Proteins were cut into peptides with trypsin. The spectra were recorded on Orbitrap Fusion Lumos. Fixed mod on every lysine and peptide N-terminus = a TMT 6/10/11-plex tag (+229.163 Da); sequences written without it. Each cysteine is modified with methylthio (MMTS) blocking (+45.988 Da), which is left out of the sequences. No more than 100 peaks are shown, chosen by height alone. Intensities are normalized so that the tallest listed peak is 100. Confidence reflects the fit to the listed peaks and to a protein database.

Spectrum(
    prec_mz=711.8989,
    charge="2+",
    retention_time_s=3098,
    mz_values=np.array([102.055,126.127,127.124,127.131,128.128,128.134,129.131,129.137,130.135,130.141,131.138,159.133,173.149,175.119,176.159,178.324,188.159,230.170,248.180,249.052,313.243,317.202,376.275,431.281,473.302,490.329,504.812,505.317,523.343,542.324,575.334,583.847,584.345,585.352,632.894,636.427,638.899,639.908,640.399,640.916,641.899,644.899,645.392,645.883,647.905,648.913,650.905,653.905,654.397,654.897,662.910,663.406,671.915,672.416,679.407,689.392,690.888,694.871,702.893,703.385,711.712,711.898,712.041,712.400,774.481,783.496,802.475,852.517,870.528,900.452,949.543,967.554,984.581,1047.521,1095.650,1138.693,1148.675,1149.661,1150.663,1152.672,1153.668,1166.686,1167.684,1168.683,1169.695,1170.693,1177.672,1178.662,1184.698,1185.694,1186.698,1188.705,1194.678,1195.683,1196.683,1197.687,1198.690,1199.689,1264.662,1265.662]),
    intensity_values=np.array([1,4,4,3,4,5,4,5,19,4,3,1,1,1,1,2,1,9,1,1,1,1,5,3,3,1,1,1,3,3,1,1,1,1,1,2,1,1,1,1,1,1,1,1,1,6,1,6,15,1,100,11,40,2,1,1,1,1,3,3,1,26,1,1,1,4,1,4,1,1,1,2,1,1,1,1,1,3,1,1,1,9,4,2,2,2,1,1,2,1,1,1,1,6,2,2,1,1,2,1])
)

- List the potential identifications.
  SRS(ph)FIFK
Probability correct: 85%
Close rivals: RSS(ph)FFIK (10%)

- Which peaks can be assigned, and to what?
  126.13 (reporter), 127.12 (reporter), 127.13 (reporter), 128.13 (reporter), 128.13 (reporter), 129.13 (reporter), 129.14 (reporter), 130.14 (reporter), 130.14 (reporter), 131.14 (reporter), 230.17 (whole tag), 317.20 (b1), 376.28 (y1), 473.30 (b2), 504.81 (y6-H3PO4++), 505.32 (y6-H3PO4++ isotope), 523.34 (y2), 542.32 (b3-H3PO4), 636.43 (y3), 662.91 (prec-H3PO4++), 663.41 (prec-H3PO4++ isotope), 689.39 (b4-H3PO4), 702.89 (prec-H2O++), 703.39 (prec-NH3++), 711.90 (prec++), 712.40 (prec++ isotope), 783.50 (y4), 802.48 (b5-H3PO4), 852.52 (y5-H3PO4), 900.45 (b5), 949.54 (b6-H3PO4), 1047.52 (b6)

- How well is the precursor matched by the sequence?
  The m/z calculates to 711.8992, so the error is -0.4 ppm.

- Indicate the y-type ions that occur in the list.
  y1, y2, y3 and y4.

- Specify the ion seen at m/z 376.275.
  The identity of the m/z 376.275 peak is y1: the last residue (K), charge 1+.